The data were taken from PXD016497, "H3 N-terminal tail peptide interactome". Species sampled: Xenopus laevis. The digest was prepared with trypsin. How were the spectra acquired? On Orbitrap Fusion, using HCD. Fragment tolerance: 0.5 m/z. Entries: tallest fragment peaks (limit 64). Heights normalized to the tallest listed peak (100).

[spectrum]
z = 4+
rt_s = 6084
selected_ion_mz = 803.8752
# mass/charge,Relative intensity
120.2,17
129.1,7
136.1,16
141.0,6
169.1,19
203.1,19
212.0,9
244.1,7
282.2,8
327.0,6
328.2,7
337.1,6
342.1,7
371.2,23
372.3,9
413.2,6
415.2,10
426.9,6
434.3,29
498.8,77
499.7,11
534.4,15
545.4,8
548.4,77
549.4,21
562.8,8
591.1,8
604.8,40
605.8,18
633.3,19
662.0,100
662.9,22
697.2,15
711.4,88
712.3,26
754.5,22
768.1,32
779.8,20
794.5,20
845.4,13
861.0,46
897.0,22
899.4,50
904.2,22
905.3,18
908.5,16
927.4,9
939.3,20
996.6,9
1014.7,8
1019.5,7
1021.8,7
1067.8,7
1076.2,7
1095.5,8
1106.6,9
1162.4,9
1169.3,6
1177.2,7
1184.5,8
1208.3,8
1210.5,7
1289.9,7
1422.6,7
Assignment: REEAFPHEVINVLADAPNPDDPEDFPALA with an aluminium ion in place of three protons (+23.958 Da); the site is not settled - strong, 90%
Neutral mass: 3211.472 Da
Ion assignments:
- F immonium, 120.2
- a1, 129.1
- y2, 203.1
- y4, 371.2
- b3, 415.2
- b7(2+), 434.3
- b8(2+), 498.8
- b9(2+), 548.4
- b10(2+), 604.8
- y6 or b5, 633.3
- b11(2+), 662.0
- b12(2+), 711.4
- b13(2+), 768.1
- b14-18(2+), 794.5
- b15(2+) or b23(3+), 861.0
- b24(3+), 899.4
- b8, 996.6
- b9, 1095.5
- y11, 1210.5